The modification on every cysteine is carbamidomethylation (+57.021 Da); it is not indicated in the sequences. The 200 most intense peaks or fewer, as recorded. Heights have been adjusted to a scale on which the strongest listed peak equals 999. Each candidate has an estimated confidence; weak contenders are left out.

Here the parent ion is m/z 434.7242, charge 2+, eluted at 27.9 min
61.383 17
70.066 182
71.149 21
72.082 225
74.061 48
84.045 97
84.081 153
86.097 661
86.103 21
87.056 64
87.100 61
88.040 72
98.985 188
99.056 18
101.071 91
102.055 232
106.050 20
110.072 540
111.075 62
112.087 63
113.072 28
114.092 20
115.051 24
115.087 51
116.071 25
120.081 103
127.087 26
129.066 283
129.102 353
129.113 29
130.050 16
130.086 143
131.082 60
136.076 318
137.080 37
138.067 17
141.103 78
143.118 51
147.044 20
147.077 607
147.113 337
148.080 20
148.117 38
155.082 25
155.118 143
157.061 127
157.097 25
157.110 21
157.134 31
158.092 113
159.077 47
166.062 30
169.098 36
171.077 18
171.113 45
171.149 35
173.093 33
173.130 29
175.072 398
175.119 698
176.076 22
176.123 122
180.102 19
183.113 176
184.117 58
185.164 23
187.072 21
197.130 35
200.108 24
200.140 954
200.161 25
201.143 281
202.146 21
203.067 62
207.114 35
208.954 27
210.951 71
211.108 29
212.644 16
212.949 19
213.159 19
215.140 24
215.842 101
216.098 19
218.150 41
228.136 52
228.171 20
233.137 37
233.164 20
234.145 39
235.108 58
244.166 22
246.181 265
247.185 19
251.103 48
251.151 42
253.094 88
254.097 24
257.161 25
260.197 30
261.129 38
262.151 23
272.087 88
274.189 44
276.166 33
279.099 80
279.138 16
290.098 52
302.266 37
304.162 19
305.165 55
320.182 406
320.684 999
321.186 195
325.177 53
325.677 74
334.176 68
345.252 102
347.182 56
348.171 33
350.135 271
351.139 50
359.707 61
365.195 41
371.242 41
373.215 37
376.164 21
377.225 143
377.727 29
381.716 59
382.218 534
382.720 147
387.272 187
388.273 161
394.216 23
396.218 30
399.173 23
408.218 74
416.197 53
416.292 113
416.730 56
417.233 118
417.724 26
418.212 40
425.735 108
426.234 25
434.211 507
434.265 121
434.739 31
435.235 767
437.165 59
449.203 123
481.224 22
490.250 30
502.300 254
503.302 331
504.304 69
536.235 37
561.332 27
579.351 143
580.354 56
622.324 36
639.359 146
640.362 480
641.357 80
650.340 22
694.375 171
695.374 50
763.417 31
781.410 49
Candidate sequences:
#1 SSDYAVVK - 99%
Chemical formula: C38H61N9O14
Calculated mass: 867.4338 Da
Share of listed intensity explained: 23%
Species: Ectocarpus siliculosus
Order taken from the database: Y4-A5
Fragment assignments: imm V at 72.08, imm K-NH3 at 84.08, imm D at 88.04, y1-H2O+ at 129.10, y1-NH3+ at 130.09, imm Y at 136.08, imm Y M+1 at 137.08, a2+ at 147.08, y1+ at 147.11, a2+ M+1 at 148.08, y1+ M+1 at 148.12, b2-H2O+ at 157.06, b2+ at 175.07, b2+ M+1 at 176.08, y2-H2O+ at 228.17, y2+ at 246.18, y2+ M+1 at 247.19, b3-H2O+ at 272.09, b3+ at 290.10, internal-YAV at 334.18, y3+ at 345.25, internal-DYA at 350.14, internal-DYA M+1 at 351.14, internal-SDYA at 437.17, internal-DYAV at 449.20, y5+ at 579.35, y5+ M+1 at 580.35, y6+ at 694.38, y6+ M+1 at 695.37, y7+ at 781.41

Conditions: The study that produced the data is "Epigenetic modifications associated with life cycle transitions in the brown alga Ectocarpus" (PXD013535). The sample was sourced from Ectocarpus siliculosus. Experimental condition: strain: Ec32; material: histones from isolated nuclei; extract: acid-extracted histones, SDS-PAGE gel band, protease digest. Proteolysis was carried out with trypsin. Peptides were fragmented with HCD and the spectra were recorded on Q Exactive HF-X.